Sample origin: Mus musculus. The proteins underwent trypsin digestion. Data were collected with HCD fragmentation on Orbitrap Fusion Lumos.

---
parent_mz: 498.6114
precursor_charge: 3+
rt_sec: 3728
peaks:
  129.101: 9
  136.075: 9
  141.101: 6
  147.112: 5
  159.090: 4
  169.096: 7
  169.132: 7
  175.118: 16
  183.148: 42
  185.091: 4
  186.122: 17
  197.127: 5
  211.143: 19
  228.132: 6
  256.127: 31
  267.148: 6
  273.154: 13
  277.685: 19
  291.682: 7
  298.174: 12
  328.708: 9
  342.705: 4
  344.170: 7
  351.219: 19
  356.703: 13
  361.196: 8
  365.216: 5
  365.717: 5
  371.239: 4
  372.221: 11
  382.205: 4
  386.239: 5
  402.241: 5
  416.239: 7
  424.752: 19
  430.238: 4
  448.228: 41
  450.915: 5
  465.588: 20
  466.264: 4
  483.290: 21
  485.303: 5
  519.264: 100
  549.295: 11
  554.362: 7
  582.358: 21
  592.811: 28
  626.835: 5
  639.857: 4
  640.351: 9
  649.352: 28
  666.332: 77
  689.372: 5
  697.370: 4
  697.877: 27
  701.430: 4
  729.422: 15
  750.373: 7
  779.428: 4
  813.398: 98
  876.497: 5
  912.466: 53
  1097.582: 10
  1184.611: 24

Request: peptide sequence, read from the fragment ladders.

The precursor, m/z 498.6114 with charge state 3+, has neutral mass 1492.812 Da.

y-ion ladder, read starting at the C-terminus, from H2O plus a proton (19.018):
y1 175.118: +156.100 = R
y2 361.196: +186.078 = W
y3 448.228: +87.032 = S
y4 519.264: +71.036 = A
y5 666.332: +147.068 = F
y6 813.398: +147.066 = F
y7 912.466: +99.068 = V
y8 1097.582: +185.116 = K(+57.02)
y9 1184.611: +87.029 = S
Intact peptide (MH+) less the final y ion: 309.21 = a gap, not read here

Starting from a proton (1.007), the b series reads from the N-terminus:
b2 197.127: +196.120 = a gap, perhaps P + V
b ion 582.358: +385.231 = a gap, not read here

Between the cleavages of b 197.127 and y 1184.611, by the precursor mass: 113.09 = L/I

Combined: (196.120 Da)LSK[Carbamidomethyl]VFFASWR. These steps give only the mass of each gap. Read L as L or I.

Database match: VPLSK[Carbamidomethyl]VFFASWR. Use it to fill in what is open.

The gap of 196.120 is VP, calculated 196.121.
The whole peptide comes to 1492.819 Da, against 1492.812 measured.

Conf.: 90%
Explained peaks:
y1 175.118
y2 361.196
y3 448.228
y4 519.264
y5 666.332
y6 813.398
y7 912.466
y8 1097.582
y8 2+ 549.295
y9 1184.611
y9 2+ 592.811
y10 2+ 649.352
y11 2+ 697.877
y11 3+ 465.588
b2 197.127
b5 582.358
b5 2+ 291.682
y2-NH3 344.170
y10-H2O 2+ 640.351
a2 169.132
a5 554.362
PL-CO internal 183.148
PL internal 211.143
SK[Carbamidomethyl] internal 273.154
PLS internal 298.174
SK[Carbamidomethyl]V internal 372.221
LSK[Carbamidomethyl] internal 386.239
PLSK[Carbamidomethyl] internal 483.290
LSK[Carbamidomethyl]V internal 485.303
PLSK[Carbamidomethyl]VF internal 729.422
imm(W) 159.090